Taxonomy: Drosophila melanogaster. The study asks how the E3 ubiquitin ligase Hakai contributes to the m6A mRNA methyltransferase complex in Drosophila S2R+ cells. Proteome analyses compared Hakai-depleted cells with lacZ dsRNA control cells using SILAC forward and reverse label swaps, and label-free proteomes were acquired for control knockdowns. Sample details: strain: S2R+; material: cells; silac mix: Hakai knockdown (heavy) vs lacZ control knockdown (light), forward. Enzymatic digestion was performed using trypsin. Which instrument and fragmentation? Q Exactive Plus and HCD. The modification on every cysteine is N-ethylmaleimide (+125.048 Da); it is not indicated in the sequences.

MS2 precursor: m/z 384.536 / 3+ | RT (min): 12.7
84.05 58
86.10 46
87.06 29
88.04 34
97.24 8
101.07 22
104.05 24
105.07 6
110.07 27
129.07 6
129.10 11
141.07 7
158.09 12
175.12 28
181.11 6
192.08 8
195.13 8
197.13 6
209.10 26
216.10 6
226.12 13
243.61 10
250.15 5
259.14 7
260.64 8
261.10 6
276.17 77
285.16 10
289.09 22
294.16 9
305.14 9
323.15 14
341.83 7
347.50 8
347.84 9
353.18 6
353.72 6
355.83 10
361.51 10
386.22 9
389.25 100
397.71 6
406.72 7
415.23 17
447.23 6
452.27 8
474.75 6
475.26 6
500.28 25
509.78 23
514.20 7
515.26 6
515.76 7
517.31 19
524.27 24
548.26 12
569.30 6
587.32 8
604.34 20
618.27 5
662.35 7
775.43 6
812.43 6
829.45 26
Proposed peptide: NAHPQSQITR 0.99
Modified residues: none
Molecular formula: C47H78N18O16
Monoisotopic mass: 1150.5843 Da
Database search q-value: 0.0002
Neutral mass: 1150.586 Da
Residues whose order the peaks leave open: N1-H3, P4-Q5
Interpreted peaks: immonium Q-17 84.05 | immonium L/I 86.10 | a1 87.06 | immonium Q 101.07 | immonium H 110.07 | a2 158.09 | y1 175.12 | internal AH-28 181.11 | y3^2+ 195.13 | internal AH 209.10 | internal QS 216.10 | internal PQ 226.12 | y4-18^2+ 250.15 | y2-17 259.14 | y2 276.17 | y5-17^2+ 294.16 | b3-18 305.14 | b3 323.15 | y3 389.25 | y7-17^2+ 406.72 | y7^2+ 415.23 | y8-18^2+ 474.75 | y8-18^2+ iso1 475.26 | y4-17 500.28 | y4 517.31 | b5 548.26 | y5-17 587.32 | y5 604.34 | b6-17 618.27 | y7-17 812.43 | y7 829.45